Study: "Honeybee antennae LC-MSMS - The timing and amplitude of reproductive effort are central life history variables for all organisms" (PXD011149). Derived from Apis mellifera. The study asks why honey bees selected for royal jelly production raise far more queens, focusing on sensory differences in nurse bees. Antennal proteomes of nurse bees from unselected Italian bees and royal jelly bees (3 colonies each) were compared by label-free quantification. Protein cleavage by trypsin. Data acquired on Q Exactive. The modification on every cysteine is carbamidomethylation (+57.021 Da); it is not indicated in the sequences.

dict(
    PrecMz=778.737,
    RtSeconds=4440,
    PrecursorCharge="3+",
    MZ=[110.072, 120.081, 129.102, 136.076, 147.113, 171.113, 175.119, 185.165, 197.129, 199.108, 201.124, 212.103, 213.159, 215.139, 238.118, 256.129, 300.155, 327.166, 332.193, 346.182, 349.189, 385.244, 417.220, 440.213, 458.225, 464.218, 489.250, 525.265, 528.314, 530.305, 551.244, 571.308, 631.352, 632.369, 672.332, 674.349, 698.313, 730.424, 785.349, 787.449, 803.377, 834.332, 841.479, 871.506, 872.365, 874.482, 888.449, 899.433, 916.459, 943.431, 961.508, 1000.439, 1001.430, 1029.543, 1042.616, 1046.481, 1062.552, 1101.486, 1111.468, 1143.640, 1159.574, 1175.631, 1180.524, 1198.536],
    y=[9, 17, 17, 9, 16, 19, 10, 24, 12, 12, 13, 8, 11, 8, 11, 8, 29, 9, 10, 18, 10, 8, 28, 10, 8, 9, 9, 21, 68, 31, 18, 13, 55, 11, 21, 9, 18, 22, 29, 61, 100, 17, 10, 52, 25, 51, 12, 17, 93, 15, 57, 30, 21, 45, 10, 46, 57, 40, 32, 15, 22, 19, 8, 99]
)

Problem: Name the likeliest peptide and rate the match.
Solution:
* LVQGFEEQDILTSSGVTLAGNR | almost certain, 99%

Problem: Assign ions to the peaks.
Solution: 120.08 imm F, 175.12 y1, 185.17 a2, 213.16 b2, 346.18 y3, 385.24 int VTLA, 417.22 y4, 530.31 y5, 631.35 y6, 674.35 b6, 730.42 y7, 787.45 y8, 874.48 y9, 961.51 y10, 1046.48 b9, 1062.55 y11, 1159.57 b10, 1175.63 y12

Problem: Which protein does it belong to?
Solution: Profilin (Q6QEJ7), residues 46 to 67 (not unique: other genes encoding it, 1).